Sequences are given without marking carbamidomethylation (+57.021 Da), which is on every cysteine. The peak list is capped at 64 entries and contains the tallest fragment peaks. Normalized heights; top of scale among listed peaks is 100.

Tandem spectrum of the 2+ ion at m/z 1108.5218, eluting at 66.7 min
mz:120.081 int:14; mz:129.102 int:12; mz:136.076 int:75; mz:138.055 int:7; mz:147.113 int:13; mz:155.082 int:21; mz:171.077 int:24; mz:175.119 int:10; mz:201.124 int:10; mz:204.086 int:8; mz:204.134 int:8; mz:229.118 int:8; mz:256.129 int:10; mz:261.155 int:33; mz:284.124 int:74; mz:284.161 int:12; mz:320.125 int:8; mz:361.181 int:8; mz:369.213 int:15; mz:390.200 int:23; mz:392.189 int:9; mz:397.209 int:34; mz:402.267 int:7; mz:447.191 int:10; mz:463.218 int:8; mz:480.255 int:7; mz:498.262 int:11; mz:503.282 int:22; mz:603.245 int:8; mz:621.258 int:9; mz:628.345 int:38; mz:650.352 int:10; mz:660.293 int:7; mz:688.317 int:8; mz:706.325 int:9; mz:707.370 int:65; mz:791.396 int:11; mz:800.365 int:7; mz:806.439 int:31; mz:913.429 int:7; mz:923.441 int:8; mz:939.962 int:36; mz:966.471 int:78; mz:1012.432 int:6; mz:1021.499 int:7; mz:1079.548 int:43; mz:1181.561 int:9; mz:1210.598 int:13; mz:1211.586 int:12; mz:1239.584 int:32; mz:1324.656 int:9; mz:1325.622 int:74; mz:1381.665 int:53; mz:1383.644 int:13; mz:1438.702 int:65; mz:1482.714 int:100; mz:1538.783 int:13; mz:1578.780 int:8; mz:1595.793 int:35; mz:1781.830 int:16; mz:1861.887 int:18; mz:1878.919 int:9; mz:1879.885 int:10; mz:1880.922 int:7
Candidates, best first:
#1 SSYPGQ(deam)ITGNMICVGFLEGGK (prob. 95%)
Modifications: deamidation on Q6
Molecular formula: C96H150N24O32S2
Calculated monoisotopic mass: 2215.0289 Da
Precursor error: +0.0 ppm
Matched intensity: 64%
Backbone bonds with an ion: 18 of 20
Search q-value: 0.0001
Protein's organism: Sus scrofa
Explained peaks:
ion	m/z
y(1)	147.113
y(2)	204.134
y(3)	261.155
y(4)	390.200
y(5)	503.282
y(6)	650.352
y(7)	707.370
y(8)	806.439
y(9)	966.471
y(10)	1079.548
y(11)	1210.598
y(12)	1324.656
y(13)	1381.665
y(14)	1482.714
y(15)	1595.793
y(17)	1781.830
y(18)	1878.919
y(18)(2+)	939.962
y(19)(2+)	1021.499
b(6)	621.258
y(1)-H2O	129.102
y(15)-NH3	1578.780
y(18)-NH3	1861.887
b(3)-H2O	320.125
b(6)-H2O	603.245
internal-PG	155.082
internal-PGQ(deam)	284.124
internal-PGQ(deam)I	397.209
internal-YPGQ(deam)	447.191
Imm-F	120.081
Imm-Y	136.076

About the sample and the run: Organism of origin: Homo sapiens. Sample details: material: laser-microdissected glomeruli (FFPE kidney biopsy). Protease: trypsin.